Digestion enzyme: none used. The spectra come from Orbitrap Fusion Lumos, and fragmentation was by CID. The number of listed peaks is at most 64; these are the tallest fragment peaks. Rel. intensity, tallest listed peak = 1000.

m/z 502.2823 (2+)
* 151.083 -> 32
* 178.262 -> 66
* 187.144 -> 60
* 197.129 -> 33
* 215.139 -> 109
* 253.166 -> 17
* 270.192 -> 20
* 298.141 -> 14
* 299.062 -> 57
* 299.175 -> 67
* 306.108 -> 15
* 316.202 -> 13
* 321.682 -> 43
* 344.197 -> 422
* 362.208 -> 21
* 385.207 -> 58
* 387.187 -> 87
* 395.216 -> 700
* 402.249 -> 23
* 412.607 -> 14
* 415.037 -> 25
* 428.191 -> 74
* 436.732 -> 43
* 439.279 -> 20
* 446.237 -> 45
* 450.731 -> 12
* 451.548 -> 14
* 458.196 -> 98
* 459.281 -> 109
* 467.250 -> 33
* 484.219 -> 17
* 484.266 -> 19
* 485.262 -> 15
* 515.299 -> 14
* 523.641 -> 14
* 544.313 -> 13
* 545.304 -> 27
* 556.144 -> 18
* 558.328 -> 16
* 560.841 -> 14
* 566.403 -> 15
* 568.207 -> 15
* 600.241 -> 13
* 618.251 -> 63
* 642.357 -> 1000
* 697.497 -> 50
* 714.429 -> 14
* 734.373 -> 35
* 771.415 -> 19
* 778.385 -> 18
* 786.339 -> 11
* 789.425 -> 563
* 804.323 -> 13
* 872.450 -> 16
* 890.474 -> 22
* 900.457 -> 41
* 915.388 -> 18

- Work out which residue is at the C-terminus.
  V (valine).

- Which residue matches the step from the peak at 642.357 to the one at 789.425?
  The gap amounts to 147.068; the matching residue is phenylalanine (F) at residue mass 147.068.

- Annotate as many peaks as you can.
  y6 642.357
y7^2+ 395.216
y7 789.425
b3-H2O 344.197
b2 215.139
a2 187.144
y4 446.237
y6^2+ 321.682
y8-H2O^2+ 436.732
b2-H2O 197.129
y5 545.304
y8 890.474
b3 362.208
y7-H2O 771.415
b5 558.328
b6 714.429

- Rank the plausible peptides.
  LTFPVRDGV
Conf.: 0.99
Lower-ranked matches: none